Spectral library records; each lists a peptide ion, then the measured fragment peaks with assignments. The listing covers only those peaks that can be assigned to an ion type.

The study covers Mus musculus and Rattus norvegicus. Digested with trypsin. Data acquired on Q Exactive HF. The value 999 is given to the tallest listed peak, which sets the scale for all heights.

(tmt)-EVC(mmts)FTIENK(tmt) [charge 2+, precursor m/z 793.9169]
(120.080 140) immonium F,(187.143 15) TI-CO internal,(215.138 14) TI internal,(230.169 999) whole tag,(249.071 18) VC(mmts) internal,(269.076 57) C(mmts)F-CO internal,(297.071 14) C(mmts)F internal,(331.215 352) a1,
(359.210 574) b1,(376.273 120) y1,(430.283 139) a2,(458.278 242) b2,(490.316 173) y2,(579.283 48) a3,(607.276 209) b3,(619.356 122) y3,
(726.347 78) a4,(732.442 93) y4,(754.340 106) b4,(784.907 80) parent-H2O²⁺,(833.486 79) y5,(837.377 28) b5-H2O,(855.388 106) b5,(968.473 49) b6,
(980.557 79) y6,(1097.516 115) b7,(1129.550 155) y7,(1211.563 23) b8,(1228.617 88) y8
Confidence in the match: 99%

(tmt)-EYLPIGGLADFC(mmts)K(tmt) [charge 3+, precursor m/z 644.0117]
(120.080 236) immonium F,(136.075 27) immonium Y,(143.117 62) IG-CO internal,(171.112 38) IG internal,(183.148 113) LP-CO internal,(211.143 34) LP internal,(228.133 63) IGG internal,(230.169 358) whole tag,
(242.148 28) GLA internal,(268.164 69) PIG internal,(300.154 23) LAD internal,(325.185 43) PIGG internal,(331.216 180) a1,(357.176 19) GLAD internal,(359.210 527) b1,(376.273 284) y1,
(494.278 190) a2,(522.273 633) b2,(525.270 521) y2,(607.362 153) a3,(617.346 21) b3-H2O,(635.356 999) b3,(672.337 319) y3,(732.409 72) b4,
(769.352 18) y4-H2O,(787.363 386) y4,(817.497 41) a5,(840.388 20) y5-H2O,(845.492 186) b5,(858.400 229) y5,(902.513 83) b6,(931.542 20) a7,
(959.535 579) b7,(1072.620 28) b8,(1085.526 45) y8,(1258.679 23) b10
Confidence in the match: 99%

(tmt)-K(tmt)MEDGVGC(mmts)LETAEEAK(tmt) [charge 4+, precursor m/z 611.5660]
(145.096 94) TA-CO internal,(155.081 80) TA-H2O internal,(173.091 140) TA internal,(201.086 102) AE internal,(213.086 108) ET-H2O internal,(230.169 542) whole tag,(231.096 39) ET internal,(241.080 75) EE-H2O internal,
(243.133 58) LE internal,(259.091 55) EE internal,(376.273 749) y1,(424.256 75) b3²⁺,(447.310 849) y2,(481.770 536) b4²⁺,(510.280 347) b5²⁺,(558.340 98) y3-H2O,
(559.815 215) b6²⁺,(576.352 529) y3,(587.424 60) b1,(588.325 571) b7²⁺,(662.823 999) b8²⁺,(687.383 120) y4-H2O,(705.396 369) y4,(719.365 547) b9²⁺,
(776.429 126) y5,(783.886 593) b10²⁺,(825.403 308) b11-H2O²⁺,(834.410 180) b11²⁺,(860.922 77) b12-H2O²⁺,(869.929 57) b12²⁺,(877.478 47) y6,(962.534 94) b4,
(1019.555 62) b5
Confidence in the match: 99%